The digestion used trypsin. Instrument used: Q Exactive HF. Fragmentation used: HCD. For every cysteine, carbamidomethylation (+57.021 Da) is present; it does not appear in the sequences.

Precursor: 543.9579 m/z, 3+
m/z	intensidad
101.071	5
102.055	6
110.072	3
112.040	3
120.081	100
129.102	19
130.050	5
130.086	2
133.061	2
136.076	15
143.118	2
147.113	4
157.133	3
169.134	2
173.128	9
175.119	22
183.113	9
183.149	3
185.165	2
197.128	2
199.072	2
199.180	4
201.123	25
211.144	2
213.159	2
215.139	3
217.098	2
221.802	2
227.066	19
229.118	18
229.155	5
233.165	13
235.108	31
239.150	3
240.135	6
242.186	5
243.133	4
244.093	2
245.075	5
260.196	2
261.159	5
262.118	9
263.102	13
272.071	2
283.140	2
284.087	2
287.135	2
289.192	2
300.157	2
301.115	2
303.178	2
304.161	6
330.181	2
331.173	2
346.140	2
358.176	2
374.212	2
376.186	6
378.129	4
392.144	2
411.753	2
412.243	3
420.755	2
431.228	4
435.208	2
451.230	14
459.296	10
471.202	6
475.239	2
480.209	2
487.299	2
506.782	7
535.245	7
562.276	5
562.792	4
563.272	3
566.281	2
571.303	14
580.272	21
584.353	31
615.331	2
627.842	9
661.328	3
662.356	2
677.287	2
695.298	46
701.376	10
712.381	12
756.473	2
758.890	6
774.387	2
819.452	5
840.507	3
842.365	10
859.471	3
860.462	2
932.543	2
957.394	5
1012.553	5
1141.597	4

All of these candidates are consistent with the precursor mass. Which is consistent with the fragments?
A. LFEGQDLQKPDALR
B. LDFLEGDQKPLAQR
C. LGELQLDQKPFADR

It is B, LDFLEGDQKPLAQR.

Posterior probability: 99%
Interpreted peaks:
| m/z | ion |
|---|---|
| 101.071 | immonium Q |
| 102.055 | immonium E |
| 120.081 | immonium F |
| 175.119 | y1 |
| 201.123 | a2 |
| 229.118 | b2 |
| 300.157 | int. LEG |
| 301.115 | int. GDQ |
| 303.178 | y2 |
| 358.176 | b3-H2O |
| 374.212 | y3 |
| 376.186 | b3 |
| 412.243 | y7-NH3^2 |
| 420.755 | y7^2 |
| 487.299 | y4 |
| 506.782 | y9^2 |
| 562.792 | y10-NH3^2 |
| 571.303 | y10^2 |
| 584.353 | y5 |
| 627.842 | y11^2 |
| 701.376 | y12^2 |
| 758.890 | y13^2 |
| 840.507 | y7 |
| 1012.553 | y9 |
| 1141.597 | y10 |